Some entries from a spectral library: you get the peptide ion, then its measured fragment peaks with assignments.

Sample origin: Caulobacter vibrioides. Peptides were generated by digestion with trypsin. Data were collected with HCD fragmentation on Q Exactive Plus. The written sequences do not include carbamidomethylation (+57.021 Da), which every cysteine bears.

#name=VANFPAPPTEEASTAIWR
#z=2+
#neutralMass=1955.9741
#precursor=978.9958
169.097 [6.2] internal PA
169.134 [5.6]
171.113 [12.8] b2+
175.119 [5.4] y1+
197.128 [15.4]
234.123 [14.6] internal NF-CO
262.118 [5.9] internal NF
285.156 [54.5] b3+
296.196 [7.7]
332.124 [4.0]
350.134 [15.4]
361.196 [6.1] y2+
387.202 [6.0]
404.229 [22.5] a4+
413.185 [4.4]
428.287 [4.9]
432.224 [13.3] b4+
435.225 [5.3]
473.285 [7.4]
529.277 [3.9] b5+
600.313 [7.0] b6+
630.815 [5.2] y11++
670.334 [4.5] y12-H2O++
679.340 [100.0] y12++
763.390 [5.0] y14++
786.407 [5.0]
804.434 [4.4] y7+
836.919 [5.7] y15++
885.484 [4.0]
886.481 [4.4]
933.477 [5.6] y8+
1198.603 [17.2]
1199.607 [29.0]
1260.619 [13.6] y11+
1298.683 [3.9]
1357.675 [63.6] y12+
1428.716 [11.4] y13+
1493.792 [5.1]
1494.793 [14.6]
1525.764 [69.1] y14+
Certainty: near certain

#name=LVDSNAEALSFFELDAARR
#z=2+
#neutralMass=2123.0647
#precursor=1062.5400
175.119 [25.7] y1+
185.165 [7.0] a2+
213.160 [3.2] b2+
228.087 [3.4]
260.107 [2.7]
317.194 [3.1]
328.186 [2.7] b3+
456.269 [5.8] y4-NH3+
473.294 [49.2] y4+
521.086 [3.8]
698.373 [19.9] y12++
701.410 [6.6] y6+
762.902 [6.2] y13++
798.417 [7.2] y14++
838.422 [3.0]
855.435 [2.8] y15++
885.516 [30.9]
889.944 [3.0] y16-H2O++
898.771 [3.4]
898.949 [100.0] y16++
956.469 [7.9] y17++
956.958 [7.5]
960.498 [3.3] y8-NH3+
982.469 [2.8] b10-H2O+
1016.553 [9.7]
1038.511 [2.7]
1045.524 [3.1]
1047.538 [3.1]
1053.535 [16.7] parent-H2O++
1054.031 [27.8] parent-NH3++
1107.557 [3.2] y9-NH3+
1194.592 [10.6] y10-NH3+
1211.603 [3.2] y10+
1307.679 [3.8] y11-NH3+
1378.707 [3.8] y12-NH3+
1576.799 [8.7]
1651.767 [2.7] b15+
1949.945 [8.7] b18+
1967.982 [7.3]
1968.948 [2.8]
Certainty: near certain

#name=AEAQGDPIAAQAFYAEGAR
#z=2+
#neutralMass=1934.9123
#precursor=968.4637
173.092 [11.6] a2+
175.119 [6.6] y1+
183.076 [6.3] b2-H2O+
183.149 [13.6] internal PI-CO
200.103 [29.4] internal AQ
201.087 [39.6] b2+
211.144 [7.1] internal PI
257.125 [3.7] internal AQG
272.123 [15.6] b3+
282.181 [9.5] internal PIA
283.103 [5.8]
284.086 [5.7]
289.150 [10.3]
301.115 [15.6] internal QGD
303.177 [14.7] y3+
311.134 [5.4] internal EAQ-H2O
329.146 [4.3] internal EAQ
353.219 [4.3] internal PIAA
355.124 [15.1]
372.150 [27.3] internal AQGD
400.184 [6.8] b4+
432.222 [6.5] y4+
494.224 [3.5]
503.257 [11.7] y5+
554.218 [5.6] b6-H2O+
572.232 [10.8] b6+
653.327 [3.4]
666.321 [12.3] y6+
682.853 [7.8] y13++
782.371 [7.7] b8+
813.386 [14.0] y7+
853.399 [5.2] b9+
884.426 [21.2] y8+
1012.486 [23.2] y9+
1083.521 [36.5] y10+
1154.559 [52.5] y11+
1267.645 [6.7] y12+
1364.697 [100.0] y13+
1479.719 [8.3] y14+
1536.744 [22.5] y15+
Certainty: near certain